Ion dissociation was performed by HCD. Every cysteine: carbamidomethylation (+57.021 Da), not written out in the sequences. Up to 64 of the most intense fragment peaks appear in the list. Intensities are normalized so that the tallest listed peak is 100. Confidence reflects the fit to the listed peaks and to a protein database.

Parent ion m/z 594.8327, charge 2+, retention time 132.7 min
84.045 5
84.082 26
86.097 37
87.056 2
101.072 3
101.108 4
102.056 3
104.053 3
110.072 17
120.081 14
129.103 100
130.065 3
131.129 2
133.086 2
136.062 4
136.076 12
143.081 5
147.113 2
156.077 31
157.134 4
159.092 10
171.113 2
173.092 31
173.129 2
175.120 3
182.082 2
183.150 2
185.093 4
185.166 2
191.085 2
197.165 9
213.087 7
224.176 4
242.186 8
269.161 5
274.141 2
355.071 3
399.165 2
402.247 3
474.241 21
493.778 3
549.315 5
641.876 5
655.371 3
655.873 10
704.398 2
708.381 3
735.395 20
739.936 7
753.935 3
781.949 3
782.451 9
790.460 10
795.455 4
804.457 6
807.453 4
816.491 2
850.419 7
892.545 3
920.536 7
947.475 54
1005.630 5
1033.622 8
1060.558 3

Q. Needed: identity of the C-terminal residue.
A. R (arginine).

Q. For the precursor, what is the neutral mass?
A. 1187.651 Da, obtained as 2 × (m/z − 1.00728).

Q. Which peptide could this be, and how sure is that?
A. KIPDWFLNR (prob. 99%)

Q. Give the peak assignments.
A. 175.120 y1, 402.247 y3, 549.315 y4, 735.395 y5, 850.419 y6, 947.475 y7, 474.241 y7^2, 1060.558 y8, 242.186 b2, 224.176 b2-H2O, 101.108 a1, 399.165 int(PDW), 84.082 K-NH3 immonium, 86.097 L/I immonium, 87.056 N immonium, 120.081 F immonium, 159.092 W immonium

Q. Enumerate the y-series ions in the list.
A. y1, y3, y4, y5, y6, y7 and y8.

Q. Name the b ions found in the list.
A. b2.